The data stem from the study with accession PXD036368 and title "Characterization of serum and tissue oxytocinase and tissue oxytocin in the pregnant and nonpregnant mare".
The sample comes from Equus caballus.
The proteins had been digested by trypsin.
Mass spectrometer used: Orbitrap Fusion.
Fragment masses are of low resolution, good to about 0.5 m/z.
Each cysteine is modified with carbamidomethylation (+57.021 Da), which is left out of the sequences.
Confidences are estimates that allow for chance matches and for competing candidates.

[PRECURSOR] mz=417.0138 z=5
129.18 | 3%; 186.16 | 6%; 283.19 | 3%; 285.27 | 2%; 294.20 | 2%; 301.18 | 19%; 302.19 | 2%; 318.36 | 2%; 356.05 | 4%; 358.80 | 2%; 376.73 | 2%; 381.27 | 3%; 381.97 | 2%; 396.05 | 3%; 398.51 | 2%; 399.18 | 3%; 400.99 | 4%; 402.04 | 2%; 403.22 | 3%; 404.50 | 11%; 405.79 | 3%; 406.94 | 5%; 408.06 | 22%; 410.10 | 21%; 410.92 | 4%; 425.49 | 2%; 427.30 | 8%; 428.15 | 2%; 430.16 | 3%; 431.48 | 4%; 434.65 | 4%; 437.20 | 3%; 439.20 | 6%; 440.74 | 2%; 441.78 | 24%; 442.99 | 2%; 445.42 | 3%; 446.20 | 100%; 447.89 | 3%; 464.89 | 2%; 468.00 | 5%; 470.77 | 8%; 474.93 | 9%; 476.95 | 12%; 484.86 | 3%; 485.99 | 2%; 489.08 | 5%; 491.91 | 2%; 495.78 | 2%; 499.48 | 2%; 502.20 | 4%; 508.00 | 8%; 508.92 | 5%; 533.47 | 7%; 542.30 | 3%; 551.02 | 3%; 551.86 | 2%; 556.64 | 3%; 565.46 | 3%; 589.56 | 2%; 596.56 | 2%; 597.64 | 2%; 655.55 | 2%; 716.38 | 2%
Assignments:
476.95 → y8²⁺
186.16 → b2 +GK
301.18 → b3 +D
542.30 → b5 +LK
Candidate sequences:
* GKDLKETS[+27.9949]EIVHNGNHFK [0.50]
* GKDLKET[+27.9949]SEIVHNGNHFK [0.30]